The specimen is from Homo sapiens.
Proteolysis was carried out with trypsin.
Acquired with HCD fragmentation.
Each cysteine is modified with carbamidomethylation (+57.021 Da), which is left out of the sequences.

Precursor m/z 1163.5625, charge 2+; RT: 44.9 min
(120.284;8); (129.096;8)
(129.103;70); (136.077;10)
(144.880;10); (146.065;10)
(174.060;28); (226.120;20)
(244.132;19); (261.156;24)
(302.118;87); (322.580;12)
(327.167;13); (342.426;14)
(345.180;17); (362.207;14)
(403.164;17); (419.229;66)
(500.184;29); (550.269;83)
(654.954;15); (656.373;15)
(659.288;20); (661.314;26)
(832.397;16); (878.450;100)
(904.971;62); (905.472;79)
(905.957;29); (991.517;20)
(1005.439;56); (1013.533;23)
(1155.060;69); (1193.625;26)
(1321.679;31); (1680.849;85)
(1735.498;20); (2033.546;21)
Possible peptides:
* [+42.0106]-MQTDKPFDQTTISLQMGTNK - 0.99
Modified residues: acetylation on the N-terminus
Formula: C98H160N26O35S2
Matched intensity: 83%
From protein: Calponin-3 (CNN3, Q15417)
Position in protein: 193-212
Precursor neutral mass: 2325.110 Da
Peak assignments:
ion	m/z
y(2)	261.156
y(3)	362.207
y(4)	419.229
y(5)	550.269
y(8)	878.450
y(9)	991.517
y(11)	1193.625
y(12)	1321.679
y(15)	1680.849
y(16)^2+	904.971
b(1)	174.060
b(2)	302.118
b(3)	403.164
b(8)	1005.439
y(1)-18	129.103
y(2)-17	244.132
y(3)-17	345.180
y(6)-17	661.314
y(15)-17^2+	832.397
b(4)-18	500.184
b(11)-18^2+	659.288
a(1)	146.065
p-17^2+	1155.060
y(16)^2+ isotope	905.472